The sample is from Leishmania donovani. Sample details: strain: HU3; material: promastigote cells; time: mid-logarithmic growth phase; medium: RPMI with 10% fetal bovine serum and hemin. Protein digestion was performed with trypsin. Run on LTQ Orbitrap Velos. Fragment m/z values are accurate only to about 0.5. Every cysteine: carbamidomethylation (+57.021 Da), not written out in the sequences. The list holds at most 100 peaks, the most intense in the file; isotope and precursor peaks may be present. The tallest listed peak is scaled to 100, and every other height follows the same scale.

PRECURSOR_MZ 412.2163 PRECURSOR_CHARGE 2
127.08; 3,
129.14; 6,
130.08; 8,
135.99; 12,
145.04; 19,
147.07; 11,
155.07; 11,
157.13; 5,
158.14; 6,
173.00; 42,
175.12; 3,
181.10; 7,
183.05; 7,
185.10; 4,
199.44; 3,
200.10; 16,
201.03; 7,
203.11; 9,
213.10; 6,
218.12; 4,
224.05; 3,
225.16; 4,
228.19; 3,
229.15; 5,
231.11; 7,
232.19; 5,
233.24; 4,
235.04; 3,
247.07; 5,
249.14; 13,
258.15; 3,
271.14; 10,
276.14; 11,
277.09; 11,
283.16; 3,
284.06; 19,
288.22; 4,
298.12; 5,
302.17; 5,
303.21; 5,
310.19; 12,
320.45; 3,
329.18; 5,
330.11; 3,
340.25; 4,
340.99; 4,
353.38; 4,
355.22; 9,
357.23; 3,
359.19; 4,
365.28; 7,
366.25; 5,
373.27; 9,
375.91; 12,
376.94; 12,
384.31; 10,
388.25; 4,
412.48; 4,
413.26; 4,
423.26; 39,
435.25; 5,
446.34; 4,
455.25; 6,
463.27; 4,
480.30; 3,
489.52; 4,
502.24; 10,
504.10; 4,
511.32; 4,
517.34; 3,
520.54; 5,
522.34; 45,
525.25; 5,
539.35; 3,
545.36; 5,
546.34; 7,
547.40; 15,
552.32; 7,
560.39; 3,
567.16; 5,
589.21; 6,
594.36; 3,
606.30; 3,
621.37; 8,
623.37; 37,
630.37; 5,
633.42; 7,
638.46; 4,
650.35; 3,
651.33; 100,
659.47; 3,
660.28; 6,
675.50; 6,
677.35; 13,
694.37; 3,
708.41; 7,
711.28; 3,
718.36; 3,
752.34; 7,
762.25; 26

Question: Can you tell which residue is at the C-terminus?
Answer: Lysine, i.e. K.

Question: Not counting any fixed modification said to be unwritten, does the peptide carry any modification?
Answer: No modification to report.

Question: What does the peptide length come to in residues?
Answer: The peptide is 7 residues long.

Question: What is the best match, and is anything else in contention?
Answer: ATEVFEK (firm, 99%)

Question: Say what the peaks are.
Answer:
m/z 129.14: y1-H2O
m/z 130.08: y1-NH3
m/z 145.04: a2
m/z 147.07: y1
m/z 155.07: b2-H2O
m/z 173.00: b2
m/z 258.15: y2-H2O
m/z 276.14: y2
m/z 284.06: b3-H2O
m/z 302.17: b3
m/z 423.26: y3
m/z 522.34: y4
m/z 651.33: y5
m/z 677.35: b6
m/z 752.34: y6

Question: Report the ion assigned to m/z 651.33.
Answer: For m/z 651.33, the assignment is y5: the last 5 residues (EVFEK), charge 1+.

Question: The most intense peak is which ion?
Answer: The ion y5 gives the peak at m/z 651.33; it corresponds to the last 5 residues (EVFEK), charge 1+.